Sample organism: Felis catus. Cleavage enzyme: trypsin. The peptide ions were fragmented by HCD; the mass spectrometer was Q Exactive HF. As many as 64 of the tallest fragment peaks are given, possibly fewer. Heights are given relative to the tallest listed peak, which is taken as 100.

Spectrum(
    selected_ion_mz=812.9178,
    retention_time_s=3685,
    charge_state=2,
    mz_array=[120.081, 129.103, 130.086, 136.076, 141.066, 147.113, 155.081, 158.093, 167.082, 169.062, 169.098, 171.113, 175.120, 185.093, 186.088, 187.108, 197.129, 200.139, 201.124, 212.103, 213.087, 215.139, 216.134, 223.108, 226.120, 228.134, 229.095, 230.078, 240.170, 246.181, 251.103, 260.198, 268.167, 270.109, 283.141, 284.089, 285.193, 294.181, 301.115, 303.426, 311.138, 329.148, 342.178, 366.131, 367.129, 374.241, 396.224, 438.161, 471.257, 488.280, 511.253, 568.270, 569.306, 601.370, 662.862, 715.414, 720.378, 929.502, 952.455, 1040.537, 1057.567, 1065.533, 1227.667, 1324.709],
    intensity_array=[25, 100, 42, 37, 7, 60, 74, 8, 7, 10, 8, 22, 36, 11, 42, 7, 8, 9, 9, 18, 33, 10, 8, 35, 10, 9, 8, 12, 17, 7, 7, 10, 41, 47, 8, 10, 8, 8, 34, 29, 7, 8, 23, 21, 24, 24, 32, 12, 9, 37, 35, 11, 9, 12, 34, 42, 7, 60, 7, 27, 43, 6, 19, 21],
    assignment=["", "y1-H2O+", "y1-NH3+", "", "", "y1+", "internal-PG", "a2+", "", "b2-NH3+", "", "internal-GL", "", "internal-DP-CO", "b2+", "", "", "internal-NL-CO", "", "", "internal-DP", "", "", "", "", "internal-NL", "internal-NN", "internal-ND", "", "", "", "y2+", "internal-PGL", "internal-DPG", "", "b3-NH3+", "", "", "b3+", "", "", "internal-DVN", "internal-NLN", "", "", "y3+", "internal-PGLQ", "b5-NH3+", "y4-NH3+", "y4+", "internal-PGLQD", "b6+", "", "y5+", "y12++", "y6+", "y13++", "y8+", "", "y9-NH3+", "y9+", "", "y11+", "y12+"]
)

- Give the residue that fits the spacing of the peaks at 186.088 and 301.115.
  Taking the difference yields 115.027, in agreement with aspartate (D), residue mass 115.027.

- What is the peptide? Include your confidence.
  ANDPGLQDVNLNNIK
Confidence: firm, 99%

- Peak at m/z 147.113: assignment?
  Assignment for m/z 147.113: y1+, i.e. the last residue (K), charge 1+.